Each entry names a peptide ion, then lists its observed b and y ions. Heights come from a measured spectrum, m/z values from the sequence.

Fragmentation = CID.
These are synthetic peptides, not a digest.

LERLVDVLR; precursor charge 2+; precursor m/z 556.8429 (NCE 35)
• 175.119/11 y1+
• 243.134/2 b2+
• 288.203/1 y2+
• 387.271/93 y3+
• 399.235/6 b3+
• 435.780/30 y7++
• 500.301/1 y8++
• 502.298/7 y4+
• 512.319/1 b4+
• 601.367/6 y5+
• 611.388/3 b5+
• 714.451/14 y6+
• 726.414/100 b6+
• 825.483/10 b7+
• 938.567/15 b8+

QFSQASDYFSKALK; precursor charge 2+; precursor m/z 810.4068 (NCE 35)
• 260.197/7 y2+
• 276.134/6 b2+
• 331.234/17 y3+
• 363.166/8 b3+
• 428.750/1 y7++
• 459.329/9 y4+
• 486.263/7 y8++
• 491.225/5 b4+
• 529.779/6 y9++
• 546.361/30 y5+
• 562.262/10 b5+
• 565.298/9 y10++
• 629.327/7 y11++
• 645.293/7 b11++
• 649.294/5 b6+
• 672.843/67 y12++
• 680.812/13 b12++
• 693.429/24 y6+
• 737.354/21 b13++
• 746.378/45 y13++
• 764.321/22 b7+
• 856.493/76 y7+
• 927.384/5 b8+
• 971.520/31 y8+
• 1058.552/100 y9+
• 1074.453/5 b9+
• 1129.589/57 y10+
• 1161.485/5 b10+
• 1257.647/13 y11+
• 1289.580/7 b11+
• 1344.679/49 y12+
• 1360.617/5 b12+
• 1473.701/12 b13+
• 1491.748/3 y13+

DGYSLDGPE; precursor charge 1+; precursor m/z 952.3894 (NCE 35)
• 302.135/5 y3+
• 336.119/6 b3+
• 417.162/16 y4+
• 423.151/6 b4+
• 530.246/24 y5+
• 536.235/27 b5+
• 617.278/37 y6+
• 651.262/100 b6+
• 708.284/62 b7+
• 780.341/14 y7+
• 805.336/31 b8+
• 837.362/14 y8+

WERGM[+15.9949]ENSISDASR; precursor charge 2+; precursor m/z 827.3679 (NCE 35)
• 333.188/100 y3+
• 669.807/75 y12++
• 805.330/25 b6+
• 849.406/50 y8+
• 1321.548/100 b11+

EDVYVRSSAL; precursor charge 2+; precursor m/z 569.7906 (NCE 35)
• 203.139/10 y2+
• 245.077/13 b2+
• 290.171/2 y3+
• 316.690/2 y6++
• 344.145/13 b3+
• 377.203/8 y4+
• 398.222/11 y7++
• 425.209/2 b7++
• 447.756/11 y8++
• 468.725/4 b8++
• 504.243/24 b9++
• 505.269/18 y9++
• 507.209/13 b4+
• 533.304/100 y5+
• 606.277/12 b5+
• 632.373/56 y6+
• 762.378/12 b6+
• 795.436/63 y7+
• 849.410/3 b7+
• 894.504/15 y8+
• 936.442/14 b8+
• 1007.479/11 b9+
• 1009.531/1 y9+

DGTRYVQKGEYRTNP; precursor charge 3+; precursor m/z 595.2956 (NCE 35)
• 410.701/3 b7++
• 430.204/3 b4+
• 474.749/6 b8++
• 482.746/18 y8++
• 487.262/6 y4+
• 503.259/6 b9++
• 546.775/6 y9++
• 567.781/15 b10++
• 650.326/32 y5+
• 677.841/3 y11++
• 692.336/26 b6+
• 727.363/3 b12++
• 777.887/3 b13++
• 779.368/15 y6+
• 820.395/56 b7+
• 834.908/59 b14++
• 836.390/100 y7+
• 948.490/12 b8+
• 964.485/12 y8+

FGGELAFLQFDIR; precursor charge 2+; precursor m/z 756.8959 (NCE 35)
• 262.119/2 b3+
• 288.203/27 y2+
• 391.161/8 b4+
• 403.230/12 y3+
• 504.245/15 b5+
• 505.277/4 y8++
• 550.298/37 y4+
• 561.819/2 y9++
• 575.282/34 b6+
• 626.340/8 y10++
• 654.851/7 y11++
• 678.357/67 y5+
• 683.362/10 y12++
• 722.351/42 b7+
• 791.441/71 y6+
• 835.435/29 b8+
• 938.509/100 y7+
• 963.493/25 b9+
• 1009.547/65 y8+
• 1110.562/11 b10+
• 1122.631/24 y9+
• 1225.589/23 b11+
• 1251.673/2 y10+
• 1338.673/10 b12+

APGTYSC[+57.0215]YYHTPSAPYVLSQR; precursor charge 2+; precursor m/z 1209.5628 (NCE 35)
• 390.210/1 y3+
• 503.294/2 y4+
• 602.362/3 y5+
• 765.425/1 y6+
• 862.478/22 y7+
• 900.356/2 b8+
• 921.436/1 y15++
• 933.515/6 y8+
• 964.952/2 y16++
• 1020.547/4 y9+
• 1046.483/6 y17++
• 1063.419/5 b9+
• 1097.007/6 y18++
• 1117.600/100 y10+
• 1125.518/31 y19++
• 1174.044/4 y20++
• 1200.478/32 b10+
• 1218.648/16 y11+
• 1301.526/38 b11+
• 1355.707/21 y12+
• 1485.610/1 b13+
• 1518.770/10 y13+
• 1556.647/7 b14+
• 1681.833/3 y14+
• 1816.764/1 b16+
• 1841.864/1 y15+
• 1915.832/1 b17+
• 1928.896/1 y16+

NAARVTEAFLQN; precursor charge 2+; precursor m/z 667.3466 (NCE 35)
• 261.119/15 y2+
• 374.203/15 y3+
• 413.226/5 b4+
• 480.749/8 b9++
• 512.294/13 b5+
• 521.272/19 y4+
• 537.291/43 b10++
• 574.807/12 y10++
• 592.309/39 y5+
• 601.320/100 b11++
• 610.325/25 y11++
• 613.342/22 b6+
• 721.352/9 y6+
• 742.384/19 b7+
• 813.421/26 b8+
• 921.468/2 y8+
• 960.490/83 b9+
• 1073.574/39 b10+
• 1201.632/15 b11+

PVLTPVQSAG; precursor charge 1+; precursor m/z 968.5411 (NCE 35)
• 310.213/2 b3+
• 362.167/6 y4+
• 411.260/13 b4+
• 508.313/3 b5+
• 558.288/100 y6+
• 607.381/17 b6+
• 659.336/35 y7+
• 735.440/27 b7+
• 772.420/13 y8+
• 822.472/23 b8+
• 893.509/38 b9+

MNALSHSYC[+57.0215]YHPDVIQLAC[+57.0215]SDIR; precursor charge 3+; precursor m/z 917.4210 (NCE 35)
• 288.203/25 y2+
• 317.128/10 b3+
• 403.230/2 y3+
• 430.212/3 b4+
• 490.262/5 y4+
• 517.244/3 b5+
• 587.816/1 y10++
• 614.250/2 b10++
• 645.330/1 y11++
• 650.293/15 y5+
• 654.303/7 b6+
• 682.779/28 b11++
• 693.856/8 y12++
• 721.330/29 y6+
• 731.306/4 b12++
• 741.335/9 b7+
• 762.385/12 y13++
• 788.819/18 b13++
• 834.414/22 y7+
• 838.353/24 b14++
• 843.917/11 y14++
• 894.895/42 b15++
• 904.398/8 b8+
• 958.925/22 b16++
• 962.472/27 y8+
• 1005.464/18 y16++
• 1015.467/27 b17++
• 1048.980/47 y17++
• 1050.985/11 b18++
• 1064.429/8 b9+
• 1075.556/21 y9+
• 1117.510/51 y18++
• 1131.000/3 b19++
• 1161.026/84 y19++
• 1174.625/19 y10+
• 1217.568/15 y20++
• 1227.492/18 b10+
• 1232.030/100 b21++
• 1253.086/10 y21++
• 1288.572/5 b22++
• 1289.652/11 y11+
• 1310.108/2 y22++
• 1364.551/21 b11+
• 1386.705/49 y12+
• 1461.604/1 b12+
• 1523.763/2 y13+

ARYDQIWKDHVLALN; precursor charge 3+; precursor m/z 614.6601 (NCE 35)
• 246.145/5 y2+
• 317.182/2 y3+
• 317.651/3 b5++
• 374.193/3 b6++
• 430.266/3 y4+
• 467.233/6 b7++
• 506.236/7 b4+
• 529.334/1 y5+
• 548.301/2 y9++
• 588.793/1 b9++
• 634.294/13 b5+
• 657.323/15 b10++
• 666.393/2 y6+
• 668.872/3 y11++
• 706.857/32 b11++
• 747.378/15 b6+
• 763.399/44 b12++
• 781.420/2 y7+
• 798.918/100 b13++
• 855.460/97 b14++
• 909.515/2 y8+
• 933.458/7 b7+
• 1095.595/1 y9+

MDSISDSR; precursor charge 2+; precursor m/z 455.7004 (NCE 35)
• 175.119/5 y1+
• 232.609/2 y4++
• 247.075/45 b2+
• 262.151/58 y2+
• 332.667/3 y6++
• 334.107/18 b3+
• 377.178/13 y3+
• 447.191/53 b4+
• 464.210/100 y4+
• 534.223/3 b5+
• 577.294/21 y5+
• 649.250/19 b6+
• 664.326/94 y6+
• 736.282/2 b7+
• 779.353/40 y7+